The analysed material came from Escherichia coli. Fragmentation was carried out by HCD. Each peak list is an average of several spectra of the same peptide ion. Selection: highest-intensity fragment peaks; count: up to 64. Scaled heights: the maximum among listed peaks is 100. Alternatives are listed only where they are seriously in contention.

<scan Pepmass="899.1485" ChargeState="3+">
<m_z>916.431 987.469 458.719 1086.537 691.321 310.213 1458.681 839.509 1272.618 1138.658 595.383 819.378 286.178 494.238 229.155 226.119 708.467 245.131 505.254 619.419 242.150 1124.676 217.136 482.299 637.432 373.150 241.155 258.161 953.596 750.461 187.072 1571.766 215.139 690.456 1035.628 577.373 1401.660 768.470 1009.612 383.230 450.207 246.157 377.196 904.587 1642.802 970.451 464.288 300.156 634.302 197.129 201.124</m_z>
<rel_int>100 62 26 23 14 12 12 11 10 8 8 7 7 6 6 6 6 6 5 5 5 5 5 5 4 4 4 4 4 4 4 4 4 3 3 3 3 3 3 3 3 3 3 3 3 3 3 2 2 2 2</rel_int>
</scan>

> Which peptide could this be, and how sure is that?
TAIPLVLLTMAIGEWVAPQGEQMAR
Assignment confidence: strong, 95%

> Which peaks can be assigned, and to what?
internal GE (187.07), internal LT-H2O (197.13), internal LT (215.14), internal PQ (226.12), internal AIG (242.15), y2 (246.16), b3 (286.18), internal IGE (300.16), internal PLV (310.21), internal GEW (373.15), y3 (377.20), b4 (383.23), y8-NH3 2+ (450.21), y8 2+ (458.72), y9 2+ (494.24), y4 (505.25), b6-H2O (577.37), b6 (595.38), y5 (634.30), internal PLVLLT (637.43), b7-H2O (690.46), y6 (691.32), b7 (708.47), y7 (819.38), b9-H2O (904.59), y8 (916.43), y9-NH3 (970.45), y9 (987.47), b10-H2O (1035.63), y10 (1086.54), b11 (1124.68), y11 (1272.62), y12 (1401.66), y13 (1458.68), y14 (1571.77), y15 (1642.80)

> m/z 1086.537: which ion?
The m/z 1086.537 peak is y10, meaning the last 10 residues (VAPQGEQMAR), charge 1+.

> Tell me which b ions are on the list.
b3, b4, b6, b7 and b11.

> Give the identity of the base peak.
Ion: y8. m/z: 916.431. Corresponds to the last 8 residues (PQGEQMAR), charge 1+.

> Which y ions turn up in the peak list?
y2, y3, y4, y5, y6, y7, y8, y9, y10, y11, y12, y13, y14 and y15.